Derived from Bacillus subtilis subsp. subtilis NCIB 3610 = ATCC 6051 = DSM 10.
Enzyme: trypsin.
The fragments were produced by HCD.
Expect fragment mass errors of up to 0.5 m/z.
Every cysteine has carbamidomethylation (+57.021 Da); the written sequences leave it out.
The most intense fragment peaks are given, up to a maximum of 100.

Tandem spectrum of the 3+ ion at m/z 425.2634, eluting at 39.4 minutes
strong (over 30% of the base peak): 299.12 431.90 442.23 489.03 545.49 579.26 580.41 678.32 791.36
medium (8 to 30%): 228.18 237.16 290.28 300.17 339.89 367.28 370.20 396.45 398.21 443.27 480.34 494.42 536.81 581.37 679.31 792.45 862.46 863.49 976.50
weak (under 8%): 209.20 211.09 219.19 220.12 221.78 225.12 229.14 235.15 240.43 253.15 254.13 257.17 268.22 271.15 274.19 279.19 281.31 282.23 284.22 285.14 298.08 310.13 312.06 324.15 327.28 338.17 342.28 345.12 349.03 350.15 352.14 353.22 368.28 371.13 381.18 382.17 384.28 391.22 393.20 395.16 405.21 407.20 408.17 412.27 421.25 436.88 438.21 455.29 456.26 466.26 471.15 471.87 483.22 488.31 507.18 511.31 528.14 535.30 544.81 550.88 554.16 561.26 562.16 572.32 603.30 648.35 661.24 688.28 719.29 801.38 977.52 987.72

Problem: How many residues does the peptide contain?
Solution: Length: 12 residues.

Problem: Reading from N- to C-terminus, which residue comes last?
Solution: Arginine, R.

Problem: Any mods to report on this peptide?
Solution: The answer is no.

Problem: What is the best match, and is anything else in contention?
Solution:
- LALNAIVHPAVR | near certain

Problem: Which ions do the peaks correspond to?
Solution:
442.23 → y4
678.32 → y6
579.26 → y5
299.12 → b6++
489.03 → y9++
580.41 → y5 13C
431.90 → y8++
545.49 → y10++
791.36 → y7
679.31 → y6 13C
396.45 → y7++
862.46 → y8
339.89 → y6++
443.27 → y4 13C
792.45 → y7 13C
976.50 → y9
863.49 → y8 13C
483.22 → b5
345.12 → y3
977.52 → y9 13C
412.27 → b4
274.19 → y2
298.08 → b3

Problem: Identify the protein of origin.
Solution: Dephospho-CoA kinase (coaE, O34932), residues 82 to 93.

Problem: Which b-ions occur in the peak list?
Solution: b3, b4, b5 and b6.

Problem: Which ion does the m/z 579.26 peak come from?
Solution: The peak at m/z 579.26 is assigned to y5, which represents the last 5 residues (HPAVR), charge 1+.